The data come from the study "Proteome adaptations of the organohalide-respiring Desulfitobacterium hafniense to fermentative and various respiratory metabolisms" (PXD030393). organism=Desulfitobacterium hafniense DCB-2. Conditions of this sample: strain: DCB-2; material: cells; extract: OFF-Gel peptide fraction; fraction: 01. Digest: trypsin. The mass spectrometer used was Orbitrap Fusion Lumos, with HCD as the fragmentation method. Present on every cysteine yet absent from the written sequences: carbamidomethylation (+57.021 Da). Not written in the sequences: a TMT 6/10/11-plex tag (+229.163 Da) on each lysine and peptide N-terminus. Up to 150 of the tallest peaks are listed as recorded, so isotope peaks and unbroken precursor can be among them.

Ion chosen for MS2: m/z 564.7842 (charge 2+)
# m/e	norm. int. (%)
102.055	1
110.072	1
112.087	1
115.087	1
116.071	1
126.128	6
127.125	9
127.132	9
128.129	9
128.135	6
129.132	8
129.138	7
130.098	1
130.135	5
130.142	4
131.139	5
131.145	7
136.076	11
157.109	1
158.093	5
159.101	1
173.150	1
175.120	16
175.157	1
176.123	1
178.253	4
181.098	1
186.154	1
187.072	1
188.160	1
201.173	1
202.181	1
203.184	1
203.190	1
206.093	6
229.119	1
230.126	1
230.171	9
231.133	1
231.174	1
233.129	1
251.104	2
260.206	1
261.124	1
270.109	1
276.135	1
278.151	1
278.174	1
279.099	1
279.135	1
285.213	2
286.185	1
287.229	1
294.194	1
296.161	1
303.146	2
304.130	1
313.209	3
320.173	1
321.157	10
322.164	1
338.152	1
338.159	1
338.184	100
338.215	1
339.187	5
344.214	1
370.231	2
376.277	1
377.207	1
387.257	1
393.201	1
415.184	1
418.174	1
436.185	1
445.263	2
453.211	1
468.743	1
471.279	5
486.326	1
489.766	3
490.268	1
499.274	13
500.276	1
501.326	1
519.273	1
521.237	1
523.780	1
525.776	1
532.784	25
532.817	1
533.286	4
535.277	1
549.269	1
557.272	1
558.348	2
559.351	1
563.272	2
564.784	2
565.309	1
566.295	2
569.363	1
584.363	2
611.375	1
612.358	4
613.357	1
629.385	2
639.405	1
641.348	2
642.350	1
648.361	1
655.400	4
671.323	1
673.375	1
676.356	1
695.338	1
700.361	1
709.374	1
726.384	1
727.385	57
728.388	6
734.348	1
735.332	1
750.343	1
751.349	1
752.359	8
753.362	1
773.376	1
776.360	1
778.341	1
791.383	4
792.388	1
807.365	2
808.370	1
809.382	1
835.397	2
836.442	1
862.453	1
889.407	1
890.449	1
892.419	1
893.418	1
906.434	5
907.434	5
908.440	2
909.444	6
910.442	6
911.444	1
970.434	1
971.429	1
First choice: M[Oxidation]GEIDYR
Reliability: very likely
Lower-ranked matches: none close
Elemental formula: C45[13C]4H78N11[15N]O16S
Mass error: +4.8 ppm
Backbone bonds with an ion: 5 of 6
Protein match: Hydantoinase/oxoprolinase (Dhaf_2734, B8FWE8)
Position in protein: 102-108
Observed mass: 1127.554 Da
Cleavage: one end was not made by the enzyme
Order not fixed by the main ion series: E3-I4
Labelled peaks:
y2+ 338.184
b5-CH4SO+ 727.385
precursor-CH4SO++ 532.784
y1+ 175.120
b3-CH4SO+ 499.274
imm Y 136.076
y2-NH3+ 321.157
reporter 128.129
reporter 127.125
reporter 127.132
whole tag 230.171
y6+ 752.359
reporter 129.132
reporter 129.138
reporter 131.145
reporter 126.128
b5-CH4SO+ isotope 728.388
reporter 128.135
y1-NH3+ 158.093
reporter 131.139
y2+ isotope 339.187
reporter 130.135
b4-CH4SO+ 612.358
precursor-CH4SO++ isotope 533.286
reporter 130.142
b5+ 791.383
internal DY-CO 251.104
precursor++ 564.784
b2-CH4SO+ 370.231
y2-H2O+ 320.173
y3-NH3+ 436.185
y2-NH3+ isotope 322.164
y6+ isotope 753.362
b3-CH4SO+ isotope 500.276
imm R-NH3 112.087
y5+ 695.338
b1+ 377.207
b6-CH4SO+ 890.449
y1-H2O+ 157.109
internal ID 229.119
y3+ 453.211
internal GE 187.072
b4+ 676.356
internal DY 279.099
y4-NH3+ 549.269
b4-CH4SO+ isotope 613.357
y6-H2O+ 734.348
imm E 102.055
a3+ 535.277
b5+ isotope 792.388
b5-H2O+ 773.376
y6-NH3+ 735.332
y1+ isotope 176.123
whole tag isotope 231.174
internal GEID 415.184
a4+ 648.361